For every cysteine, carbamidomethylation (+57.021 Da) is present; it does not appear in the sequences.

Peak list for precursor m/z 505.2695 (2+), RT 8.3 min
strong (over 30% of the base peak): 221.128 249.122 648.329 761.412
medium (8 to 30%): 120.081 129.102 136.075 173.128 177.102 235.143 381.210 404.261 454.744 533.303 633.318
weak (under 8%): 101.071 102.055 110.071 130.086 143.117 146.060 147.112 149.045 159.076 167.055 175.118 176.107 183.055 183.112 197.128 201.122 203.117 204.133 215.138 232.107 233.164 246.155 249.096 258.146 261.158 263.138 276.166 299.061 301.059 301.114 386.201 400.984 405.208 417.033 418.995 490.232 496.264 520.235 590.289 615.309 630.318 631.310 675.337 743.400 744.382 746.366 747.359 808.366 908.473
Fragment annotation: 147.112 is y1, 404.261 is y3, 533.303 is y4, 648.329 is y5, 761.412 is y6, 381.210 is y6^2+, 908.473 is y7, 454.744 is y7^2+, 249.122 is b2, 129.102 is y1-H2O, 130.086 is y1-NH3, 630.318 is y5-H2O, 743.400 is y6-H2O, 744.382 is y6-NH3, 221.128 is a2, 496.264 is parent-H2O^2+, 233.164 is int. FL-CO, 261.158 is int. FL, 102.055 is E immonium, 120.081 is F immonium
Matches: {"TFLDETRK": 0.99}
Error: +0.4 ppm
Intensity explained: 64%
Bonds covered: 6 of 7
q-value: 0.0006
Taxon: Dictyostelium discoideum
Residues whose order the peaks leave open: T6-R7

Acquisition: Organisms in this study: Dictyostelium discoideum and Salmonella enterica subsp. enterica serovar Typhimurium str. 14028S. Conditions of this sample: fraction: gel slice 4. The peptides come from proteins digested with trypsin. Note that the data were acquired on Q Exactive with HCD fragmentation.